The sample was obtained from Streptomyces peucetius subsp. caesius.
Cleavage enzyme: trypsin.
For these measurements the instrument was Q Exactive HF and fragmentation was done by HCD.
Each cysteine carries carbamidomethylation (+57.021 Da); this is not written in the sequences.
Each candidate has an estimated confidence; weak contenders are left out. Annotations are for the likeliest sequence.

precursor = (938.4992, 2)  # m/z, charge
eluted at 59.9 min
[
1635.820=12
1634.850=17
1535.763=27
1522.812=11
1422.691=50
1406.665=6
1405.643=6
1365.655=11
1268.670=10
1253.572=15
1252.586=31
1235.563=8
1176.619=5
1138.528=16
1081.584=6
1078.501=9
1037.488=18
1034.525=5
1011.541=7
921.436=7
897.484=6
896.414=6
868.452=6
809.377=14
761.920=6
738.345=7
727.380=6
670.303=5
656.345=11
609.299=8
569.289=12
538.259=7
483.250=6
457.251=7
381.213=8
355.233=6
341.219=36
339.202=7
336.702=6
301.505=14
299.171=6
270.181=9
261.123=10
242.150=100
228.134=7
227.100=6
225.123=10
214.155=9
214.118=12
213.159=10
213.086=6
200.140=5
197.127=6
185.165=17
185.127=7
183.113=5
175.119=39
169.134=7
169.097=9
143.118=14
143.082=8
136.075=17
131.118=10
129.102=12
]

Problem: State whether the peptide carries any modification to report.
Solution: No, none.

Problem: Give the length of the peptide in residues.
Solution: Peptide length = 17 residues.

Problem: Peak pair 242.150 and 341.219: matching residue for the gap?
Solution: Measured gap 99.069 versus residue mass 99.068: a match to valine (V).

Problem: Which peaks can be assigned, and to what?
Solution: y1 +R 175.119 | y4 +TFD 538.259 | y5 +A 609.299 | y6 +E 738.345 | y7 +A 809.377 | y9 +VE 1037.488 | y10 +T 1138.528 | y11 +N 1252.586 | y12 +L 1365.655 | y13 +G 1422.691 | y14 +L 1535.763 | y15 +V 1634.850 | b2 +LQ 242.150 | b3 +V 341.219 | y11-17 1235.563 | y13-17 1405.643 | b2-17 225.123 | a2 214.155 | int. VL-28 185.165 | int. QV-28 200.140 | int. VL 213.159 | int. QV 228.134 | int. VLG 270.181

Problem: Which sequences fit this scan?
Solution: LQVLGLNTVEAEATFDR (almost certain, 99%)

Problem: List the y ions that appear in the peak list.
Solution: y1, y4, y5, y6, y7, y9, y10, y11, y12, y13, y14 and y15.